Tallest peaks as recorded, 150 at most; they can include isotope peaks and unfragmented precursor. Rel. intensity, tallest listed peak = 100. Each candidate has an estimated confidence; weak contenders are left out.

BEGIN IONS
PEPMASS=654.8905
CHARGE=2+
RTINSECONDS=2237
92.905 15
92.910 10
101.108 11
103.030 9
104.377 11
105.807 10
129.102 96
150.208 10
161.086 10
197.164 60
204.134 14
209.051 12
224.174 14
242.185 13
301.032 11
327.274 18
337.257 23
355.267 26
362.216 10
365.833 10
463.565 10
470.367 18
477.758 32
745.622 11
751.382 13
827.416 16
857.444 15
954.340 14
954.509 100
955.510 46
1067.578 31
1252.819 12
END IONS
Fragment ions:
y2 204.134
y8 954.509
y8++ 477.758
b2 242.185
b3 355.267
y1-H2O 129.102
b2-H2O 224.174
b3-H2O 337.257
a1 101.108
a3 327.274
internal PWVRPD 751.382
y8 M+1 955.510
Candidates, best first:
- KILPWVRPDGK (90%)
PTMs: none | Precursor mass error: -3.8 ppm | Intensity explained: 57% | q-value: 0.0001 | From protein: S-adenosylmethionine synthase (metK, A0A0K2G880) | Protein positions: 152-162 | Taxon: Nitrospira moscoviensis | Measured neutral mass: 1307.766 Da

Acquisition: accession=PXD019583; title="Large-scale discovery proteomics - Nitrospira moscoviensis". Sample from Nitrospira moscoviensis. The sample: run type: fraction series; strain: M-1; genome: NZ_CP011801.1; material: cells; medium: NOB mineral salts medium with nitrite; setting: membrane bioreactor, steady state; extract: soluble protein fraction, high pH reversed-phase fractionated; fraction: high pH fraction 7. Enzyme: trypsin. The instrument in this experiment was Q Exactive.